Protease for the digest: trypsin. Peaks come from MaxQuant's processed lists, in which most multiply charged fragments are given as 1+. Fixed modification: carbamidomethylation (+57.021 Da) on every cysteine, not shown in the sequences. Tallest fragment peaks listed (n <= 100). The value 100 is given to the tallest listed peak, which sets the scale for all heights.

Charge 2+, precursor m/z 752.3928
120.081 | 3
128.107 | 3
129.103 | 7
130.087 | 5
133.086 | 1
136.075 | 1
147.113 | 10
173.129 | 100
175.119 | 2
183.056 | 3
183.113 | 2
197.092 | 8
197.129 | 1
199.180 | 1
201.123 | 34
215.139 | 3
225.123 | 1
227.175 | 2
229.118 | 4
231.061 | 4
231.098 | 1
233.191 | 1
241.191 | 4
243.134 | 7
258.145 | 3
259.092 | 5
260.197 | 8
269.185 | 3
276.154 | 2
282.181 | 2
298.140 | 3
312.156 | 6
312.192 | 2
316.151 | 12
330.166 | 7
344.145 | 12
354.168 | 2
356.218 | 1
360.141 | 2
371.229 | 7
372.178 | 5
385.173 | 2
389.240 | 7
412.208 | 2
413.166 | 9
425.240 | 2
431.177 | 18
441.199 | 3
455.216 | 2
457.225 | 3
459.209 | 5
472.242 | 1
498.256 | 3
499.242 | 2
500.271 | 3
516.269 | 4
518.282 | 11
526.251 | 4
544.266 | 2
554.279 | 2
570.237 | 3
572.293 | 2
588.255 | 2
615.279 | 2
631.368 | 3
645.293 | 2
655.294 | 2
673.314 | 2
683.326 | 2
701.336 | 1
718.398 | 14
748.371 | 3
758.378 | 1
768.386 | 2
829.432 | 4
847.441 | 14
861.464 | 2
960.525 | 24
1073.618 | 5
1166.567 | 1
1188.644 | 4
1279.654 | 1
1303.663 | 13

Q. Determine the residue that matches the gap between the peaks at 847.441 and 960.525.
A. The match is leucine or isoleucine (L/I): gap 113.084, residue mass 113.084.

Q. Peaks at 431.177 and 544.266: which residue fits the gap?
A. Gap: 113.089 | Match: leucine or isoleucine (L/I) | Residue mass: 113.084

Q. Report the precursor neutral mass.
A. The calculation (m/z − 1.00728) × 2 returns 1502.771 Da.

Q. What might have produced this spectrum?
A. SIDDILESIEELK [99%]

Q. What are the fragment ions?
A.
m/z 129.103: y1-H2O
m/z 130.087: y1-NH3
m/z 147.113: y1
m/z 173.129: a2
m/z 183.113: b2-H2O
m/z 199.180: internal-IL-CO
m/z 201.123: b2
m/z 215.139: internal-LE-CO
m/z 225.123: internal-LE-H2O
m/z 227.175: internal-IL
m/z 229.118: internal-ID
m/z 231.061: internal-DD
m/z 231.098: internal-EE-CO
m/z 243.134: internal-LE
m/z 259.092: internal-EE
m/z 260.197: y2
m/z 298.140: b3-H2O
m/z 312.156: internal-LES-H2O
m/z 316.151: b3
m/z 330.166: internal-LES
m/z 344.145: internal-IDD
m/z 354.168: internal-IEE-H2O
m/z 356.218: internal-ILE
m/z 371.229: y3-H2O
m/z 372.178: internal-IEE
m/z 389.240: y3
m/z 413.166: b4-H2O
m/z 431.177: b4
m/z 459.209: internal-ESIE
m/z 500.271: y4-H2O
m/z 516.269: a5
m/z 518.282: y4
m/z 526.251: b5-H2O
m/z 544.266: b5
m/z 631.368: y5
m/z 718.398: y6
m/z 829.432: y7-H2O
m/z 847.441: y7
m/z 960.525: y8
m/z 1073.618: y9
m/z 1188.644: y10
m/z 1303.663: y11

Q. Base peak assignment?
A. The ion a2 gives the peak at m/z 173.129; it corresponds to the first 2 residues (SI), charge 1+, minus CO.

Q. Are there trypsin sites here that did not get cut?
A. No site was missed.